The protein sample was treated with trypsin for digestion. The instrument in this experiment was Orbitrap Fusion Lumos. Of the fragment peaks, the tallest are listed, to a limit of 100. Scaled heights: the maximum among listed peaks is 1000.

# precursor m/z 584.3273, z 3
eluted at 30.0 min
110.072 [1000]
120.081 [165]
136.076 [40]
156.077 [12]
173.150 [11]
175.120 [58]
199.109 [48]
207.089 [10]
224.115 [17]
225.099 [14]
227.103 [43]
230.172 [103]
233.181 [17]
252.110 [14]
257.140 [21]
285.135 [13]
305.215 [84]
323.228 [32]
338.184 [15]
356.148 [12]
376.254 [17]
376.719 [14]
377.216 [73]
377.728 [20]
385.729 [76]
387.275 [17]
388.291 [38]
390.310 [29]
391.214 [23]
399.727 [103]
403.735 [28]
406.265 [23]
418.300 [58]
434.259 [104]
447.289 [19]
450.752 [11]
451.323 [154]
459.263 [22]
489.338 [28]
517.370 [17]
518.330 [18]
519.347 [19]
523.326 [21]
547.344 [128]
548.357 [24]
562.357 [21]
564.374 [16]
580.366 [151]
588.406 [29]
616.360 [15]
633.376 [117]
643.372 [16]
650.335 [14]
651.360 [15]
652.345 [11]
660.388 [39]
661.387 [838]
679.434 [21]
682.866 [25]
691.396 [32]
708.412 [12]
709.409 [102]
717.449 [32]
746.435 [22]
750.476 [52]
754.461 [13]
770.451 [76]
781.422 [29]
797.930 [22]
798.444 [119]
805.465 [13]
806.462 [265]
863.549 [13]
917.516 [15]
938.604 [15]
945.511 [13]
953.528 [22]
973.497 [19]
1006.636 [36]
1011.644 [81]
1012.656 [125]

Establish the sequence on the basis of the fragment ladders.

With m/z 584.3273 and charge 3+, the precursor has a neutral mass of 1749.960 Da.

y ladder from the C-terminus, baseline water + proton = 19.018:
y1 451.323: +432.305 = K(+304.21)
y2 580.366: +129.043 = E
y3 709.409: +129.043 = E
y4 806.462: +97.053 = P
y5 953.528: +147.066 = F
Subtracting the last y ion from MH+: 797.44 = a stretch of undetermined residues

b ions read from the N-terminal end; the starting point is a proton (1.007):
b1 434.259: +433.252 = E with the terminal +304.21
b2 547.344: +113.085 = L/I
b3 661.387: +114.043 = N
b4 798.444: +137.057 = H
b5 945.511: +147.067 = F

(+304.21)-ELNHFPEEK(+304.21), calculated mass 1749.955 Da, is the peptide that was matched. Telling L from I takes more than these masses.

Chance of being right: 99%
Peak identities: imm. H 110.072, imm. F 120.081, internal PE-CO 199.109, internal NH-CO 224.115, internal PE 227.103, internal NH 252.110, internal HF-CO 257.140, internal HF 285.135, whole tag 305.215, internal PEE 356.148, b4-NH3^2 391.214, b4^2 399.727, y4^2 403.735, a1 406.265, b1 434.259, y1 451.323, a2 519.347, b2 547.344, y2-H2O 562.357, y2 580.366, b3-H2O 643.372, b3 661.387, y3-H2O 691.396, y3 709.409, a4 770.451, b4-NH3 781.422, b4 798.444, y4 806.462, a5 917.516, b5 945.511, y5 953.528